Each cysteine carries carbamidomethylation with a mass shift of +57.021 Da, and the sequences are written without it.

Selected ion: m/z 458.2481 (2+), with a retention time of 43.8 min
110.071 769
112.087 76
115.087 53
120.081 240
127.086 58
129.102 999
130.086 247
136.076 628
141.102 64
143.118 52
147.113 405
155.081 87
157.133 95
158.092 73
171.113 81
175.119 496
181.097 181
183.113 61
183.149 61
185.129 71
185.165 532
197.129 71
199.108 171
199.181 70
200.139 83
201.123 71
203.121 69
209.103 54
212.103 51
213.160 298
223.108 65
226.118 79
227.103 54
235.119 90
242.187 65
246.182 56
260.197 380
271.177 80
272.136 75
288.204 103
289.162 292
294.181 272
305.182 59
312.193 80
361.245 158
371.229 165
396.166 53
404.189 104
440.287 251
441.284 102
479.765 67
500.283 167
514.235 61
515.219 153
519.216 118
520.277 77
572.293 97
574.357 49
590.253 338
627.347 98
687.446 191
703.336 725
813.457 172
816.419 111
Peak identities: imm(R-NH3) at 112.087, y1-NH3 at 158.092, y1 at 175.119, a2 at 185.165, b2 at 213.160, y2-NH3 at 272.136, y2 at 289.162, y3 at 404.189, y4 at 519.216, y5 at 590.253, y6 at 703.336, y7 at 816.419
Peptide call: VLLADDNR
Confidence: 99%
Elemental formula: C38H66N12O14
Precursor mass error: -0.5 ppm
Explained intensity: 29%
Protein: Stage 0 sporulation protein A homolog (spo0A, A0A857DKK5)
Taxon: Dehalobacter restrictus
Order taken from the database: none

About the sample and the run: Digestion was done with trypsin. Fragmentation: HCD; instrument: Orbitrap Exploris 480.